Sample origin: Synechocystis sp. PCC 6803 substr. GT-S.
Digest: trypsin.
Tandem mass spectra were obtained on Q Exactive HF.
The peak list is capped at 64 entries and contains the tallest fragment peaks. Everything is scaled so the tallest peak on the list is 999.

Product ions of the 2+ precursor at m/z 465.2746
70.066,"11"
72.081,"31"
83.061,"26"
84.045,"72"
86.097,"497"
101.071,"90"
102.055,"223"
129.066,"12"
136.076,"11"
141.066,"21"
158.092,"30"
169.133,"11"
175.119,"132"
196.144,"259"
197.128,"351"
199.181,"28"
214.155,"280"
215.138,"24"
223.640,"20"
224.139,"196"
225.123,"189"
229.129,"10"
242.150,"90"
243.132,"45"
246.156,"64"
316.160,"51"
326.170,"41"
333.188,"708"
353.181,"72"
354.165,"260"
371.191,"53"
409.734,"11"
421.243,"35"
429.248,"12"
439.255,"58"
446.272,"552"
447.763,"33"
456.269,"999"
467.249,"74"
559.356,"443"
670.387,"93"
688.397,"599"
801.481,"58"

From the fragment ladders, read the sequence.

The precursor sits at m/z 465.2746 with charge 2+, so the neutral mass is 928.535 Da.

y-ion series, C-terminus onward, starting at 19.018 (water plus a proton):
y1 175.119: +156.101 = R
y2 246.156: +71.037 = A
y3 333.188: +87.032 = S
y4 446.272: +113.084 = L/I
y5 559.356: +113.084 = L/I
y6 688.397: +129.041 = E
y7 801.481: +113.084 = L/I
Delta mass, final y ion to intact peptide (MH+): 128.06 = Q

b ions, from the N-terminus, starting at a proton (1.007):
b2 242.150: +241.143 = a gap that could be L/I + Q
b3 371.191: +129.041 = E

Peptide matched to the spectrum: QLELISAR, computed mass 928.534 Da. Telling L from I takes more than these masses.

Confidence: 0.99
Peak annotations: y1 175.119, y2 246.156, y3 333.188, y4 446.272, y4^2 223.640, y5 559.356, y6 688.397, y7 801.481, b2 242.150, b3 371.191, y1-NH3 158.092, y2-NH3 229.129, y3-NH3 316.160, y4-NH3 429.248, y6-H2O 670.387, b2-H2O 224.139, b2-NH3 225.123, b3-H2O 353.181, b3-NH3 354.165, b4-NH3 467.249, a1 101.071, a2 214.155, p-H2O^2 456.269, LE-CO internal 215.138, LE internal 243.132, imm(E-H2O) 84.045, imm(L/I) 86.097, imm(E) 102.055